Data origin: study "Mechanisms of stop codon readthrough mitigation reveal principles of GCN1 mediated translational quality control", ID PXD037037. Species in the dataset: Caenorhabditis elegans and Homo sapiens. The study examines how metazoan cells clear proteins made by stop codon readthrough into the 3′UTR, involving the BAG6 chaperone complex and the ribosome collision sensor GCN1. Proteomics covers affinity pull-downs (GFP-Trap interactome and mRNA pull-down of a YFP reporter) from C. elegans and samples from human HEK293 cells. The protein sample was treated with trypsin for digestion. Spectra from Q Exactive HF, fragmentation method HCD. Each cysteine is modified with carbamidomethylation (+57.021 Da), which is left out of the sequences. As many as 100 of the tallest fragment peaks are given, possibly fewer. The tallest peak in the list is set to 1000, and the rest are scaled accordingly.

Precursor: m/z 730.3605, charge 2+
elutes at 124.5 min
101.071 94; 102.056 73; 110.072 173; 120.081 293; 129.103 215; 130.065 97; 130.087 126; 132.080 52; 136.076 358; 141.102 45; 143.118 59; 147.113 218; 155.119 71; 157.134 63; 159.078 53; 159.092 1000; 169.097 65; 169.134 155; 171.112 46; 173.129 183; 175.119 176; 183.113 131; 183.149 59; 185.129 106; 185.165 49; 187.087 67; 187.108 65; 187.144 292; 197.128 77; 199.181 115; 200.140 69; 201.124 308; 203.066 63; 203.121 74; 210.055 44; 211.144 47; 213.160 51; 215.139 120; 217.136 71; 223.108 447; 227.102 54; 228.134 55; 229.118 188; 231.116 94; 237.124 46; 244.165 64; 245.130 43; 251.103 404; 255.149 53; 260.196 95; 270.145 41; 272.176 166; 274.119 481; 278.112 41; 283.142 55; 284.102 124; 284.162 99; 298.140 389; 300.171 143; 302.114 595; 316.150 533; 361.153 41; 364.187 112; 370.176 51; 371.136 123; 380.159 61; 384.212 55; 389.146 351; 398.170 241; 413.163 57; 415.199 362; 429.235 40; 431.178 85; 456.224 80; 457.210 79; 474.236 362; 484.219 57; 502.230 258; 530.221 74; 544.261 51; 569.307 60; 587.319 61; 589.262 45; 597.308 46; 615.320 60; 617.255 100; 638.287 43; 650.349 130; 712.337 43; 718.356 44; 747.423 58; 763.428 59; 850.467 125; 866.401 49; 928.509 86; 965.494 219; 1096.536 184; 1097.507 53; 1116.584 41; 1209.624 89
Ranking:
1) SYLMDSLSTSLSR [0.99]
Calculated mass: 1458.7024 Da | Error: +2.7 ppm | Explained intensity: 17% | Bonds covered: 7 of 12 | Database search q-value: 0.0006 | From protein: Uncharacterized protein (CELE_R13H4.2, A5Z2W3) | Organism: Caenorhabditis elegans | Residues the ladder does not order: S1-Y2, S8-S12
Fragment matches: 223.108 = a2, 251.103 = b2, 136.076 = imm(Y), 965.494 = y9, 1096.536 = y10, 175.119 = y1, 650.349 = y6, 850.467 = y8, 364.187 = b3, 1209.624 = y11, 763.428 = y7